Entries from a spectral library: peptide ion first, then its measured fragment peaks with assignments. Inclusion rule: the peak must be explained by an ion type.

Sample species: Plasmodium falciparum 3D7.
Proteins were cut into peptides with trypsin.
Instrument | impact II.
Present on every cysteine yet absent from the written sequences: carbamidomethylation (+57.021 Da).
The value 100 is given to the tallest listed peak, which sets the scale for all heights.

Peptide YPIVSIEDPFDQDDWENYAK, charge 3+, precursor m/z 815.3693
peak_mz=159.093, i=35, label=imm W
peak_mz=211.144, i=14, label=PI internal
peak_mz=213.086, i=7, label=DP internal
peak_mz=217.082, i=8, label=ED-CO internal
peak_mz=218.152, i=12, label=y2
peak_mz=233.130, i=8, label=a2
peak_mz=245.075, i=28, label=ED internal
peak_mz=261.122, i=18, label=b2
peak_mz=310.213, i=12, label=PIV internal
peak_mz=359.122, i=16, label=DQD internal
peak_mz=360.155, i=39, label=DPF internal
peak_mz=374.204, i=26, label=b3
peak_mz=381.216, i=22, label=y3
peak_mz=473.274, i=26, label=b4
peak_mz=488.215, i=8, label=PFDQ internal
peak_mz=495.255, i=28, label=y4
peak_mz=542.295, i=17, label=b5-H2O
peak_mz=560.314, i=11, label=b5
peak_mz=624.301, i=51, label=y5
peak_mz=639.372, i=8, label=PIVSIE internal
peak_mz=655.382, i=7, label=b6-H2O
peak_mz=673.393, i=11, label=b6
peak_mz=802.442, i=23, label=b7
peak_mz=810.373, i=24, label=y6
peak_mz=917.461, i=100, label=b8
peak_mz=925.389, i=9, label=y7
peak_mz=1040.436, i=36, label=y8
peak_mz=1161.574, i=10, label=b10
peak_mz=1168.499, i=12, label=y9
peak_mz=1266.510, i=12, label=y10-NH3
peak_mz=1283.516, i=13, label=y10
P(correct): 0.99